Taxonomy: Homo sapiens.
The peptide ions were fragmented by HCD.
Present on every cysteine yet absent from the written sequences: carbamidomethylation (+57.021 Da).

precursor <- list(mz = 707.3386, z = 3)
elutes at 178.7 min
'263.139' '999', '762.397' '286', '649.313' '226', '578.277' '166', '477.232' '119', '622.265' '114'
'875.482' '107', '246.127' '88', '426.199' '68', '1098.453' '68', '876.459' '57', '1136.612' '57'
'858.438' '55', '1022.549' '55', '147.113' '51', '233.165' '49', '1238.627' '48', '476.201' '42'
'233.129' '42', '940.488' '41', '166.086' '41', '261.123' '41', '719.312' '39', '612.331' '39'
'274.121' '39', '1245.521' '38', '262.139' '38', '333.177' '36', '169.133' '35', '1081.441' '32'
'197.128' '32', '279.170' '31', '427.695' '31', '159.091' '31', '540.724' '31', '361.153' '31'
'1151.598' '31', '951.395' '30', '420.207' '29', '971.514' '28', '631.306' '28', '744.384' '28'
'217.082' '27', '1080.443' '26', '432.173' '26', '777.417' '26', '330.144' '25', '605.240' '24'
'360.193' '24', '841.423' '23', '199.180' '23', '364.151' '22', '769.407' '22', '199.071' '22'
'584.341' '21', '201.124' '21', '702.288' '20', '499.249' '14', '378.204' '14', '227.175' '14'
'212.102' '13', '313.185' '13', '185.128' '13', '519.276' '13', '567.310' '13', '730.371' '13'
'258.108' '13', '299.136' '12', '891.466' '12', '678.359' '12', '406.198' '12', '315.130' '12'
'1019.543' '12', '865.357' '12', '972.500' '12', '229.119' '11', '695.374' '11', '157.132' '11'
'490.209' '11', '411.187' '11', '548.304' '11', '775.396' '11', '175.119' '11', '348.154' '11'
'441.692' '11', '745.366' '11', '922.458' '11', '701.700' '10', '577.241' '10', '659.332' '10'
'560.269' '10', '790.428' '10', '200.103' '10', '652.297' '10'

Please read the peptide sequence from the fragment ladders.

The precursor at m/z 707.3386, charge 3+, has a neutral mass of 2118.994 Da.

The y series is read from the C-terminus and starts from water plus a proton (19.018):
y1 147.113: +128.095 = K
y2 262.139: +115.026 = D
y3 333.177: +71.038 = A
y4 420.207: +87.030 = S
y5 477.232: +57.025 = G
y6 578.277: +101.045 = T
y7 649.313: +71.036 = A
y8 762.397: +113.084 = L/I
y9 875.482: +113.085 = L/I
y10 1022.549: +147.067 = F
y11 1151.598: +129.049 = E
y12 1238.627: +87.029 = S
From the last y ion to the whole peptide (MH+): 881.37 = residues left unassigned

Reading from the N-terminal end, the b series starts at a proton (1.007):
b2 274.121: +273.114 = a gap (could be C(+57.02) + L/I, or S + W, in either order)
b3 361.153: +87.032 = S
b5 622.265: +261.112 = a gap (could be F + N, in either order)
b6 719.312: +97.047 = P
b? 1098.453: +379.141 = residues left unassigned
b? 1245.521: +147.068 = F

Given the precursor mass, the b ion at 719.312 and the y ion at 1238.627 break bonds that are 163.07 apart: Y

The steps fix [273.114]S[261.112]PYSEFLLATGSADK, where a mass stands for residues that they leave open. L is written for L/I.

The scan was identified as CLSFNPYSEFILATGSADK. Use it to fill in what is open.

- C(cam)L: calculated 273.115, observed 273.114
- FN: calculated 261.111, observed 261.112
Calculated mass 2118.993 Da; observed 2118.994 Da.

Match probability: 0.99
Annotated peaks: 147.113 = y1, 157.132 = internal LA-CO, 185.128 = internal LA, 199.071 = internal SE-H2O, 199.180 = internal IL-CO, 201.124 = internal LS, 212.102 = internal NP, 217.082 = internal SE, 227.175 = internal IL, 233.129 = internal PY-CO, 246.127 = a2, 261.123 = internal PY, 262.139 = y2, 274.121 = b2, 330.144 = internal PYS-H2O, 333.177 = y3, 348.154 = internal PYS, 361.153 = b3, 364.151 = internal SEF, 420.207 = y4, 477.232 = y5, 490.209 = b4-H2O, 560.269 = y6-H2O, 578.277 = y6, 605.240 = b5-NH3, 622.265 = b5, 631.306 = y7-H2O, 649.313 = y7, 702.288 = b6-NH3, 719.312 = b6, 744.384 = y8-H2O, 745.366 = y8-NH3, 762.397 = y8, 865.357 = b7-NH3, 875.482 = y9, 951.395 = b8-H2O, 1022.549 = y10, 1080.443 = b9-H2O, 1081.441 = b9-H2O isotope, 1098.453 = b9, 1151.598 = y11, 1238.627 = y12, 1245.521 = b10